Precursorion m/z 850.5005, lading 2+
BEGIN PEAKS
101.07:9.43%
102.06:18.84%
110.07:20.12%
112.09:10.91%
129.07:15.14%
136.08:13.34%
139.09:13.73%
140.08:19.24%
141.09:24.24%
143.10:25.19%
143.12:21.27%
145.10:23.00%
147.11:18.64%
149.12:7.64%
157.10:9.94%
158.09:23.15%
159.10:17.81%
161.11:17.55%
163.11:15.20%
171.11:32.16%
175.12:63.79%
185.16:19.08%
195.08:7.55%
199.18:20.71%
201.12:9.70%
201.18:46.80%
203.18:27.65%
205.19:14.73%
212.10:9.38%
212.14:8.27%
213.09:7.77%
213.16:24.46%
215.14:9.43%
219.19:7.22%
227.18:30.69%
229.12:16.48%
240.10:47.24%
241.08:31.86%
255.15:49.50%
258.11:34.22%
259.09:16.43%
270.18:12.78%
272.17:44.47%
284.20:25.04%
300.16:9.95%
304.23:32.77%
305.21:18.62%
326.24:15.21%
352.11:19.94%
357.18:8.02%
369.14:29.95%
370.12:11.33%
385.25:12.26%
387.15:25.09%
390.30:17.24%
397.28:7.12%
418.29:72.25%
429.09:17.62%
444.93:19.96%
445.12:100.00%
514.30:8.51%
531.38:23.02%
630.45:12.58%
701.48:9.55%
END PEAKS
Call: (itraq8)-LIVAVEQEEIPR - confident
Monoisotopic mass: 1698.9823 Da
Bonds covered: 8 of 11
Neutral mass: 1698.986 Da
Annotation: 101.07 = immonium Q, 102.06 = immonium E, 112.09 = immonium R-NH3, 158.09 = y1-NH3, 175.12 = y1, 255.15 = y2-NH3, 270.18 = int. VAV, 272.17 = y2, 284.20 = int. IVA, 300.16 = int. AVE, 305.21 = intact tag, 357.18 = int. VEQ, 369.14 = int. EQE-H2O, 385.25 = y3, 387.15 = int. EQE, 390.30 = a1, 418.29 = b1, 514.30 = y4, 531.38 = b2, 630.45 = b3, 701.48 = b4

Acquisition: The sample comes from Rattus rattus. Proteins were subjected to digestion with trypsin. Precursors were fragmented using HCD; instrument: LTQ Orbitrap Velos.